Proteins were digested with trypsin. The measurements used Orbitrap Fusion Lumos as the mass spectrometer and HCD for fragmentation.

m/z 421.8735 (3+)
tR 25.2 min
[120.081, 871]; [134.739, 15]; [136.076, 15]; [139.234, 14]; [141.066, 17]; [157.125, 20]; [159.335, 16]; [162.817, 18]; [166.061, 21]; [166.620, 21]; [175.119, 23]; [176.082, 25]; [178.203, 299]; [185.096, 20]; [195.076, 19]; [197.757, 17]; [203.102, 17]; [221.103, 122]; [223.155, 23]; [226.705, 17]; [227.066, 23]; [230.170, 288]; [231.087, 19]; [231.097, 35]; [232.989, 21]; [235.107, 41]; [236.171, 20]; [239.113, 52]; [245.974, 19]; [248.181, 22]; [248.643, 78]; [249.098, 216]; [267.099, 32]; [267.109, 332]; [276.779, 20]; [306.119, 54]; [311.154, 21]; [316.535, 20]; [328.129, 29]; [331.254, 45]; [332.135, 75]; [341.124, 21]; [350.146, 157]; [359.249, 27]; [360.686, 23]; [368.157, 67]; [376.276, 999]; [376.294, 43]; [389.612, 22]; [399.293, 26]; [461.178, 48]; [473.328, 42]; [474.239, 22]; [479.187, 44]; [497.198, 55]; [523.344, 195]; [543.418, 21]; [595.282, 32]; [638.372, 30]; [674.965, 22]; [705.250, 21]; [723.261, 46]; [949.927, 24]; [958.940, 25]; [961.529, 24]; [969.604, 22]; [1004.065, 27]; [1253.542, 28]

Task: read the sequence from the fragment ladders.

Precursor m/z 421.8735, charge 3+, neutral mass 1262.599 Da.

y fragments, read from the C-terminus, starting with one water and one proton (19.018):
y1 376.276: +357.258 = K(+229.16)
y2 523.344: +147.068 = F
y3 638.372: +115.028 = D
From the final y ion to the full peptide (MH+): 625.23 = a gap (residues unknown)

b series, read from the N-terminus, beginning at a proton (1.007):
b2 267.109: +266.102 = a gap that could be E + H
b3 368.157: +101.048 = T
b4 497.198: +129.041 = E

The complement of y 638.372 lies 129.04 from b 497.198: E

The steps fix [gap 266.102]TEEDFK(tmt), where a mass stands for residues that they leave open.

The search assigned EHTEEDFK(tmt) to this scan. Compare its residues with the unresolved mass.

266.102 = EH (calculated 266.102)
Total: 1262.598 Da calculated, 1262.599 Da from the precursor.

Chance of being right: 0.99
Interpreted peaks:
120.08,imm F
203.10,internal-TE-CO
230.17,tag ion
231.10,internal-TE
239.11,a2
249.10,b2-H2O
267.11,b2
350.15,b3-H2O
359.25,y1-NH3
368.16,b3
376.28,y1
479.19,b4-H2O
497.20,b4
523.34,y2
638.37,y3
723.26,b6-H2O